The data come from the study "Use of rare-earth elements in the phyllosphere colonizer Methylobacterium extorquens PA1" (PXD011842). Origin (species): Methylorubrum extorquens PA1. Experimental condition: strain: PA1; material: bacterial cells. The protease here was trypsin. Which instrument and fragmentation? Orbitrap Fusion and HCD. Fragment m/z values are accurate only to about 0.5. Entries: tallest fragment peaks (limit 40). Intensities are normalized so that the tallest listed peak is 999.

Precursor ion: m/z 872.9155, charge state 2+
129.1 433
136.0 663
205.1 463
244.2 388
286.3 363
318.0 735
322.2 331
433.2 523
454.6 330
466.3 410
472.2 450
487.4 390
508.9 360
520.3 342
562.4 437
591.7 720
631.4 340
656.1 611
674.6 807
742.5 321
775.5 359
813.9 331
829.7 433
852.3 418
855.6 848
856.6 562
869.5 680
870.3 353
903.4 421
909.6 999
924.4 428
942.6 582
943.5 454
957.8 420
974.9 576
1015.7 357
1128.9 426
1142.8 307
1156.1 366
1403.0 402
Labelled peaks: imm(Y) (136.0) | b2+ (205.1) | b3+ (318.0) | b4+ (433.2) | b5-H2O+ or y8++ (472.2) | y7+ (855.6) | y7+ 13C (856.6) | y8+ (942.6) | y10+ (1142.8)
Leading candidate: M[Oxidation]GIDGITVSPGYAYER
Reliability: strong, 90%
Competing matches: none in contention
PTMs: oxidation on M1
Chemical formula: C76H117N19O26S
Calculated mass: 1743.8138 Da
Precursor mass error: +1.5 ppm
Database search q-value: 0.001
Species: Methylorubrum extorquens
Observed mass: 1743.816 Da
Order taken from the database: M1-G2, G5-I6, T7-V8, P10-R16